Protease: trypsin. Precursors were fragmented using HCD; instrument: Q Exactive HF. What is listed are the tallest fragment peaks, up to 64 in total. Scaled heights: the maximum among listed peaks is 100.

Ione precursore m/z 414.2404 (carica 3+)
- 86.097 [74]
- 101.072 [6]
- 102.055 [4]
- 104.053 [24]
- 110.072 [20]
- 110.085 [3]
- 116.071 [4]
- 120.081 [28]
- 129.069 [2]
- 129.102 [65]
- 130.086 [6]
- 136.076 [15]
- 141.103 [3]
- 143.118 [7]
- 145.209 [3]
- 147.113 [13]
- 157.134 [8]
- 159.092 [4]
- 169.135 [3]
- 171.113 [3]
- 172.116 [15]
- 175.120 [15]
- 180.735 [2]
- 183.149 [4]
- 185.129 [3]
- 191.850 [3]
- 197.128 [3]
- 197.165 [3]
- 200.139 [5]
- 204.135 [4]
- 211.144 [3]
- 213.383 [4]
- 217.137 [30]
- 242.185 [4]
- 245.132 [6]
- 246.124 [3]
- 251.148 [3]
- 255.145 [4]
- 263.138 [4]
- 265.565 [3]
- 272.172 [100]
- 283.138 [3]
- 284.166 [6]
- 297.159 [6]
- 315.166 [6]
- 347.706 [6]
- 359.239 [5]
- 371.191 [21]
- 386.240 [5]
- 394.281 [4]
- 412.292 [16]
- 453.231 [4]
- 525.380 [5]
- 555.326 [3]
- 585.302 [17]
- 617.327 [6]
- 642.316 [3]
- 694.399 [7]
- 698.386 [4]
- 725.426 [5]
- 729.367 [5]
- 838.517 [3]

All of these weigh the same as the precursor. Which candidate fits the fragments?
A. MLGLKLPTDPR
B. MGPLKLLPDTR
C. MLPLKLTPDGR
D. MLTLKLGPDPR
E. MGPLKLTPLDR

Answer A: MLGLKLPTDPR. Series b and y, matched ions: 5 for A, 1 for B, 2 for C, 3 for D and 1 for E.

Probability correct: 95%
Assignments: L/I immonium = 86.097, M immonium = 104.053, internal LG-CO = 143.118, internal LG = 171.113, y1 = 175.120, internal LP-CO = 183.149, internal LP = 211.144, a2 = 217.137, internal LK = 242.185, b2 = 245.132, y2-NH3 = 255.145, y2 = 272.172, internal LGLK = 412.292, y5 = 585.302, y6 = 698.386